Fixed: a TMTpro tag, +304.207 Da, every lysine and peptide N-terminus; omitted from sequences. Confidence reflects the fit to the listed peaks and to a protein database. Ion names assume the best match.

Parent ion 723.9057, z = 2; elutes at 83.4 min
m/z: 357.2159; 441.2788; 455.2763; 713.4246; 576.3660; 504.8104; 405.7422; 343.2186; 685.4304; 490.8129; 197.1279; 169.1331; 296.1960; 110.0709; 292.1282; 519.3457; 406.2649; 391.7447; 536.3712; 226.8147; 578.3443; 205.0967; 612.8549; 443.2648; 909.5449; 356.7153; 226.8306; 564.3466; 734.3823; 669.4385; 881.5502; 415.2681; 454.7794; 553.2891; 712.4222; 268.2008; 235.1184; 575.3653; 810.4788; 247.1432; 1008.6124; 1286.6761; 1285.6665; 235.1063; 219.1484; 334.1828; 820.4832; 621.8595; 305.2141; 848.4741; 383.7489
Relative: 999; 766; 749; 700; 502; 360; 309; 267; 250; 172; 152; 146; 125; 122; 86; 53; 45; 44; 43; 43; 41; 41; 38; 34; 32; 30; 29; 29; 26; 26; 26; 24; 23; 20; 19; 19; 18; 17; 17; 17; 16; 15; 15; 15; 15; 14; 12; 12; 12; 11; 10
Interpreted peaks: 205.10: y1 +W, 292.13: y2 +S, 734.38: y6, 406.26: b1 +T, 519.35: b2 +L, 576.37: b3 +G, 713.42: b4 +H, 810.48: b5 +P, 405.74: b5++, 909.54: b6 +V, 455.28: b6++, 1008.61: b7 +V, 504.81: b7++, 578.34: b8++ +F, 621.86: b9++ +S, 612.85: b9-H2O++, 685.43: a4, 881.55: a6, 169.13: int. PV-CO, 197.13: int. PV, 219.15: int. VF-CO, 235.11: int. FS, 235.12: int. HP, 247.14: int. VF, 296.20: int. PVV, 443.26: int. PVVF, 110.07: immonium H, 305.21: whole tag
Peptide candidates:
  TLGHPVVFSW	0.99
Molecular formula: C64[13C]7H104N14[15N]2O16 | Calculated mass: 1445.7992 Da | Error: -1.6 ppm | Bonds covered: 9 of 9 | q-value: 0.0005 | From protein: Uncharacterized protein (Bd3757, Q6MH08) | Residues: 217-226 | Measured neutral mass: 1445.797 Da

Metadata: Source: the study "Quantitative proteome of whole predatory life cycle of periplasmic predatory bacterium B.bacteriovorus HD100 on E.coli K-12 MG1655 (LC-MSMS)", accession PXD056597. Derived from Bdellovibrio bacteriovorus HD100. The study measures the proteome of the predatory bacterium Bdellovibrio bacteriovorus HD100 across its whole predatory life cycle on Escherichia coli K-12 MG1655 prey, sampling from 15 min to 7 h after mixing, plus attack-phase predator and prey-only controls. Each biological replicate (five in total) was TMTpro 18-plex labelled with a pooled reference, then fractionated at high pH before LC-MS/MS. Conditions of this sample: strain: HD100 and K-12 MG1655; material: cell pellet; genotype: wild type; medium: Ca/HEPES buffer. Proteins were digested with trypsin. Instrument used: Orbitrap Fusion Lumos.